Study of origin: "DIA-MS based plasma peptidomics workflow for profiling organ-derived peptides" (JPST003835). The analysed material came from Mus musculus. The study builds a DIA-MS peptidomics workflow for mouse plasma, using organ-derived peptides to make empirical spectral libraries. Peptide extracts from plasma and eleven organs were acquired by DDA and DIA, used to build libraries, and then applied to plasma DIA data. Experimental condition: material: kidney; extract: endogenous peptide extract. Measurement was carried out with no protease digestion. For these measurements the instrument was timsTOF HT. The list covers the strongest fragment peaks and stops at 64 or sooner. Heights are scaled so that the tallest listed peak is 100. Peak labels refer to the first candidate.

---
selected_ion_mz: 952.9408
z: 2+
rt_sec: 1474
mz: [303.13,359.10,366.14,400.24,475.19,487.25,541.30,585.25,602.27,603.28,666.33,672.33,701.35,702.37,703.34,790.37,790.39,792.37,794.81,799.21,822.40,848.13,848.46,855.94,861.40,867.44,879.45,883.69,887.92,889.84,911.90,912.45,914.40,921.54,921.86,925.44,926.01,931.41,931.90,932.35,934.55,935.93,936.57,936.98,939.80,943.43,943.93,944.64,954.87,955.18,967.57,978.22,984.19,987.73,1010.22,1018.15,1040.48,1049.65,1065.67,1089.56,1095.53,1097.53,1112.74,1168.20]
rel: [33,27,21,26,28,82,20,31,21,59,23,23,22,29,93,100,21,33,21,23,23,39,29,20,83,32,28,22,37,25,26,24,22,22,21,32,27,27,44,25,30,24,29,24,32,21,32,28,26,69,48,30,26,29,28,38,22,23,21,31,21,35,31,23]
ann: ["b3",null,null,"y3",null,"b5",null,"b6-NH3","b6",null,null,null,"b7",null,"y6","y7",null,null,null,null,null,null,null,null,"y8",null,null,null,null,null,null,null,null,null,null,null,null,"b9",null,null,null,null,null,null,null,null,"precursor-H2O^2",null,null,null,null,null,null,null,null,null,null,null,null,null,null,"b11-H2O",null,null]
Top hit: NTSALDVDDIASSTDRPQ
Chance of being right: 0.99
Mods: none
Molecular formula: C76H125N23O34
Calculated monoisotopic mass: 1903.8759 Da
Explained intensity: 28%
Cleavages seen: 9 of 17
Residues the ladder does not order: N1-S3, A4-L5, S13-D15, R16-Q18